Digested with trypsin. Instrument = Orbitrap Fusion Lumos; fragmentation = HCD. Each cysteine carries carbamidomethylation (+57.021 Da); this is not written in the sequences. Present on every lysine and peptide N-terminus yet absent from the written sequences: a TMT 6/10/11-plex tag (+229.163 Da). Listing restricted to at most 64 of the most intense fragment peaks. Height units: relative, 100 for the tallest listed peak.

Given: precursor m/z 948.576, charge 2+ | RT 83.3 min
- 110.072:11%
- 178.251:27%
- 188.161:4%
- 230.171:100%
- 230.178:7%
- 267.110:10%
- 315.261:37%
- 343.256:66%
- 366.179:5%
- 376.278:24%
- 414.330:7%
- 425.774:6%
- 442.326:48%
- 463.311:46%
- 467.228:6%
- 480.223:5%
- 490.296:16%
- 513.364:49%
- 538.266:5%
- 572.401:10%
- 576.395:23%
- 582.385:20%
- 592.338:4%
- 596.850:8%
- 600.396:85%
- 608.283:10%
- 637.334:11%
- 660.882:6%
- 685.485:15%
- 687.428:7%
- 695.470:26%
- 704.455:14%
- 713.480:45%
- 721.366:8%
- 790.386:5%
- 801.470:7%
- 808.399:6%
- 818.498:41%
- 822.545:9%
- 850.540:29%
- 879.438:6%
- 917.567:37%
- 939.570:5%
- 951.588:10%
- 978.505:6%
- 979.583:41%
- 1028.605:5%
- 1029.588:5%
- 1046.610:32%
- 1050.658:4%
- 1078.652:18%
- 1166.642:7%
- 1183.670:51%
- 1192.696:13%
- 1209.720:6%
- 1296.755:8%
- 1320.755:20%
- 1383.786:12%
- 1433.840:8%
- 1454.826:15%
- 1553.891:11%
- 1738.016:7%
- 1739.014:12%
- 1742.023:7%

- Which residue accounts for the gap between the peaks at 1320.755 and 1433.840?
  Measured gap 113.085 versus residue mass 113.084: a match to leucine or isoleucine (L/I).

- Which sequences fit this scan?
  IVASIHEVNQISK, probability 99%

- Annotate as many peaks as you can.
  110.072: Imm-H
230.171: intact tag
267.110: internal HE
315.261: a1
343.256: b1
366.179: internal HEV
376.278: y1
414.330: a2
425.774: b6(2+)
442.326: b2
463.311: y2
467.228: internal SIHE
480.223: internal HEVN
490.296: b7(2+)
513.364: b3
572.401: a4
576.395: y3
582.385: b4-H2O
592.338: y8(2+)
596.850: b9(2+)
600.396: b4
660.882: b10(2+)
685.485: a5
687.428: y4-NH3
695.470: b5-H2O
704.455: y4
713.480: b5
801.470: y5-NH3
818.498: y5
822.545: a6
850.540: b6
917.567: y6
939.570: prec-H2O(2+)
951.588: a7
979.583: b7
1028.605: y7-H2O
1029.588: y7-NH3
1046.610: y7
1050.658: a8
1078.652: b8
1166.642: y8-NH3
1183.670: y8
1192.696: b9
1296.755: y9
1320.755: b10
1383.786: y10
1433.840: b11
1454.826: y11
1553.891: y12

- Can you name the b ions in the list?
  b1, b2, b3, b4, b5, b6, b7, b8, b9, b10 and b11.